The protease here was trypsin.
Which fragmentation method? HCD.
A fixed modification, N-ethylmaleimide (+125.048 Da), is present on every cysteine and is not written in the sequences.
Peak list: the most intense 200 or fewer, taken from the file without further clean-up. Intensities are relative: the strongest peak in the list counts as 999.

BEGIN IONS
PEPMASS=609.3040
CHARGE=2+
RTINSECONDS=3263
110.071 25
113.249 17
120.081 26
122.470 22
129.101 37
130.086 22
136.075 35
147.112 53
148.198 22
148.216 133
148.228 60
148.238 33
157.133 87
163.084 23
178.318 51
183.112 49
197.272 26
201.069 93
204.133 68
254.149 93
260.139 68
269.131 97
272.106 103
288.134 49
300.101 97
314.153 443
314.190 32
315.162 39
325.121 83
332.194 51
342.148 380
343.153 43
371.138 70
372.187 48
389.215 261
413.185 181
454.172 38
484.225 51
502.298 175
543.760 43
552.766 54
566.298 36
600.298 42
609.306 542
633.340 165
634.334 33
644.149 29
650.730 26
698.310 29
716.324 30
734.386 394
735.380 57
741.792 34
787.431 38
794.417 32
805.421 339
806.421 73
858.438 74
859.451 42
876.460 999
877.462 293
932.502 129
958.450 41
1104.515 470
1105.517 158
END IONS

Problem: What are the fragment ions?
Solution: {"147.112": "y1 +K", "204.133": "y2 +G", "332.194": "y3 +Q", "389.215": "y4 +G", "502.298": "y5 +L", "633.340": "y6 +M", "734.386": "y7 +T", "805.421": "y8 +A", "876.460": "y9 +A", "1104.515": "y10 +C", "552.766": "y10 2+", "342.148": "b2 +IC", "413.185": "b3 +A", "484.225": "b4 +A", "129.101": "y1-H2O", "130.086": "y1-NH3", "315.162": "y3-NH3", "372.187": "y4-NH3", "858.438": "y9-H2O", "543.760": "y10-H2O 2+", "698.310": "b6-H2O", "314.153": "a2", "600.298": "parent-H2O 2+", "609.306": "parent 2+", "272.106": "internal CA-CO", "300.101": "internal CA", "371.138": "internal CAA", "343.153": "b2 13C", "806.421": "y8 13C", "877.462": "y9 13C", "1105.517": "y10 13C"}

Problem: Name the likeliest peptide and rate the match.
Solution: ICAATMLGQGK
Estimated probability: 99%
Runners-up: none close

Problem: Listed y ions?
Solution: y1, y2, y3, y4, y5, y6, y7, y8, y9 and y10.

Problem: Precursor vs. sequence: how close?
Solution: We calculate m/z 609.3045, so the error is -0.8 ppm.

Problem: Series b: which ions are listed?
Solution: b2, b3 and b4.